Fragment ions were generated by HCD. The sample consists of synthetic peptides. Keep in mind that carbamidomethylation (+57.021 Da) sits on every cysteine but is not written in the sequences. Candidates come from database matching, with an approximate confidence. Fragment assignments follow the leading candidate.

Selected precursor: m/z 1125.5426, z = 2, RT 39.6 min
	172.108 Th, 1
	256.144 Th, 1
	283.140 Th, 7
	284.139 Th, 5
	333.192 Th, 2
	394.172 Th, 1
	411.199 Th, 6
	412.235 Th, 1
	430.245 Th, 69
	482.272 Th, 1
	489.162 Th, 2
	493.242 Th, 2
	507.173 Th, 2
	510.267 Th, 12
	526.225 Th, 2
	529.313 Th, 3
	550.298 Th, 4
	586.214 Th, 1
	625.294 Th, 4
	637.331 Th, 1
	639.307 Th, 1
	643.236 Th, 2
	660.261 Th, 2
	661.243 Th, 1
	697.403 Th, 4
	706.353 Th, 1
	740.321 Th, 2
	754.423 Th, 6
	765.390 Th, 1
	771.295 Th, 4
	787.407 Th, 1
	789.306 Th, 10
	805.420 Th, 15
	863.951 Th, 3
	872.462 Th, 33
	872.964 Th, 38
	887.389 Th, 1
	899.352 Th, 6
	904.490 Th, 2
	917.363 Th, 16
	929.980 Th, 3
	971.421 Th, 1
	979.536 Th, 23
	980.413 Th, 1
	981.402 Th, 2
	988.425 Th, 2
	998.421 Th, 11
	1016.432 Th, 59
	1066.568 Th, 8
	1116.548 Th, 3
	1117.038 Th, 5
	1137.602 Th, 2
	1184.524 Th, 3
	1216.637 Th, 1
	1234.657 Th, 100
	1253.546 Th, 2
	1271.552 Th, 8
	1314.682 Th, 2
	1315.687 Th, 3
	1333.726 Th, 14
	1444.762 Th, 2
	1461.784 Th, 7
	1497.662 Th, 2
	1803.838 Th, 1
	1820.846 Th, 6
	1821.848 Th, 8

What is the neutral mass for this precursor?
2249.071 Da. Working: subtract the proton mass 1.00728 from the m/z, then multiply by 2.

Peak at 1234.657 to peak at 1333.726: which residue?
Subtraction gives 99.069, which matches the residue mass of valine (V) (99.068).

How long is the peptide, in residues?
21 residues long.

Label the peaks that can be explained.
- 333.192: y2 +WK
- 430.245: y3 +P
- 529.313: y4 +V
- 697.403: y6 +PA
- 754.423: y7 +G
- 979.536: y9 +PQ
- 1066.568: y10 +S
- 1137.602: y11 +A
- 1234.657: y12 +P
- 1333.726: y13 +V
- 1461.784: y14 +Q
- 872.462: y17++ +PGQ
- 929.980: y18++ +D
- 507.173: b4
- 661.243: b6 +PG
- 789.306: b7 +Q
- 917.363: b8 +Q
- 1016.432: b9 +V
- 1184.524: b11 +PA
- 1271.552: b12 +S
- 1820.846: b18
- 412.235: y3-H2O
- 1216.637: y12-H2O
- 1444.762: y14-NH3
- 863.951: y17-NH3++
- 489.162: b4-H2O
- 586.214: b5-H2O
- 643.236: b6-H2O
- 771.295: b7-H2O
- 899.352: b8-H2O
- 998.421: b9-H2O
- 1253.546: b12-H2O
- 1116.548: parent-H2O++
- 1117.038: parent-NH3++
- 256.144: PW-CO internal
- 283.140: PGQ internal
- 284.139: PW internal
- 411.199: PGQQ internal
- 510.267: PGQQV internal
- 550.298: PQGPAV internal
- 872.964: y17++ M+1
- 1821.848: b18 M+1

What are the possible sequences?
EFDDPGQQVPASPQGPAVPWK, 0.99